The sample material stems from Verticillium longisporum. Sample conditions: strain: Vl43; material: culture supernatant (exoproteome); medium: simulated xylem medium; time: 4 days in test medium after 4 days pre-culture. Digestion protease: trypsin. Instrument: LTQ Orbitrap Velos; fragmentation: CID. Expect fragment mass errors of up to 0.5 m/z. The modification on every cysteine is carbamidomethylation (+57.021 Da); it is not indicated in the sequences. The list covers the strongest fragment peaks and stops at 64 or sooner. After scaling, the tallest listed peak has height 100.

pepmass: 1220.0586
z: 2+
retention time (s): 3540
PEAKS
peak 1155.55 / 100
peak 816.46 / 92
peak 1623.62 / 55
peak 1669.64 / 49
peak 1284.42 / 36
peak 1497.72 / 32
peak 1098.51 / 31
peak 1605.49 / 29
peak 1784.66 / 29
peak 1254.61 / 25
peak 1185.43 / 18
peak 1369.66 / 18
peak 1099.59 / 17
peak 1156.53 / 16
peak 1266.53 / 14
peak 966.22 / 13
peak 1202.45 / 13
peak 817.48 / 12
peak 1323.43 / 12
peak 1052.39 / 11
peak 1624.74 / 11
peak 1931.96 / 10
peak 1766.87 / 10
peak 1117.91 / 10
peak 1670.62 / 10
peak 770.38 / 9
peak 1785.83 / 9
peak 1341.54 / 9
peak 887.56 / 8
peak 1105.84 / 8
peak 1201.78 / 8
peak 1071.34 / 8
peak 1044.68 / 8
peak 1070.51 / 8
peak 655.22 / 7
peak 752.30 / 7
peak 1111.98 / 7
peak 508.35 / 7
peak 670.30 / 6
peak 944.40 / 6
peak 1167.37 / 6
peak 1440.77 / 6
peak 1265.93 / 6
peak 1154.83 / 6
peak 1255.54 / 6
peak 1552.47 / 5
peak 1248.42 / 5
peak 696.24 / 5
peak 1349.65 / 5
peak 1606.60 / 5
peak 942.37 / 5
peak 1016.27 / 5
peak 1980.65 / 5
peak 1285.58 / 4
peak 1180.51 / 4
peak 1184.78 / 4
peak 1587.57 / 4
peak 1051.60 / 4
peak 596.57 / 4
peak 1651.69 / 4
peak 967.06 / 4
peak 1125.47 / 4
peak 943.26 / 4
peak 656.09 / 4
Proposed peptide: GFFGVFDGDGADVGPGGAPGSDAIEK - 0.99
Chemical formula: C108H155N27O38; Theoretical neutral mass: 2438.1026 Da; Residues the ladder does not order: G1-F2, G4-V5, G8-D9, P15-G16, P19-K26
Peak identities:
  508.35 b5
  655.22 b6
  752.30 b7-H2O
  770.38 b7
  816.46 y8
  817.48 y8+i
  887.56 y9
  942.37 b9
  944.40 y10
  966.22 y21²⁺
  1044.68 y23²⁺
  1052.39 b11-H2O
  1070.51 b11
  1098.51 y12
  1099.59 y12+i
  1117.91 y24²⁺
  1155.55 y13
  1156.53 y13+i
  1167.37 b12-H2O
  1185.43 b12
  1254.61 y14
  1255.54 y14+i
  1266.53 b13-H2O
  1284.42 b13
  1285.58 b13+i
  1323.43 b14-H2O
  1341.54 b14
  1369.66 y15
  1440.77 y16
  1497.72 y17
  1623.62 b18
  1624.74 b18+i
  1651.69 y19-H2O
  1669.64 y19
  1670.62 y19+i
  1784.66 y20
  1785.83 y20+i
  1931.96 y21